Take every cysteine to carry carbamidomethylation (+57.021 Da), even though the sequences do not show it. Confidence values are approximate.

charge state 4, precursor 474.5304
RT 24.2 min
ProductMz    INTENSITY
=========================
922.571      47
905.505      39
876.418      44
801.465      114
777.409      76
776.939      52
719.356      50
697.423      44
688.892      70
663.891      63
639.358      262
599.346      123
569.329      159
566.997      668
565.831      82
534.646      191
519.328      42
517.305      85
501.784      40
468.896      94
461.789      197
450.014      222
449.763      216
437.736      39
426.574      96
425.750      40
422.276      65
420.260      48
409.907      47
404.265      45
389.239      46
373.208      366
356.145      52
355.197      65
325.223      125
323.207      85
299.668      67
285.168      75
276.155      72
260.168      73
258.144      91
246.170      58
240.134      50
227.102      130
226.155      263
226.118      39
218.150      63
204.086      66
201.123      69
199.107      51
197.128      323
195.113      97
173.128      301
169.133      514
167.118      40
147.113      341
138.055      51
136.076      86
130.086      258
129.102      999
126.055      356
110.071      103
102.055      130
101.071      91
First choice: VPPPKVPEEPKKPVPEK
Confidence: almost certain
Modified residues: none
Formula: C89H147N21O24
Protein: Titin (TTN, Q8WZ42)
Protein positions: 10530-10546
Taxon: Homo sapiens
Fragment matches:
m/z 147.113: y1
m/z 276.155: y2
m/z 373.208: y3
m/z 569.329: y5
m/z 285.168: y5 2+
m/z 697.423: y6
m/z 922.571: y8
m/z 461.789: y8 2+
m/z 639.358: y11 2+
m/z 426.574: y11 3+
m/z 688.892: y12 2+
m/z 801.465: y14 2+
m/z 534.646: y14 3+
m/z 566.997: y15 3+
m/z 599.346: y16 3+
m/z 449.763: y16 4+
m/z 197.128: b2
m/z 519.328: b5
m/z 260.168: b5 2+
m/z 663.891: b12 2+
m/z 129.102: y1-H2O
m/z 130.086: y1-NH3
m/z 258.144: y2-H2O
m/z 355.197: y3-H2O
m/z 517.305: y9-H2O 2+
m/z 169.133: a2
m/z 167.118: PP-CO internal
m/z 195.113: PP internal
m/z 199.107: PE-CO internal
m/z 226.155: PK internal
m/z 227.102: PE internal
m/z 323.207: PPK internal
m/z 325.223: PKV internal
m/z 356.145: PEE internal
m/z 420.260: PPPK internal
m/z 422.276: PPKV internal
m/z 102.055: immonium E
m/z 450.014: y16 4+ 13C

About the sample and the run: In terms of species, the sample is from Homo sapiens. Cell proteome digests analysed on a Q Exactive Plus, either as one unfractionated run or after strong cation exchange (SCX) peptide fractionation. Experimental condition: method: strong cation exchange fractionation; extract: strong cation exchange peptide fraction; fraction: SCX fraction 5. Peptides were produced with trypsin as the protease. How were the ions fragmented? By HCD.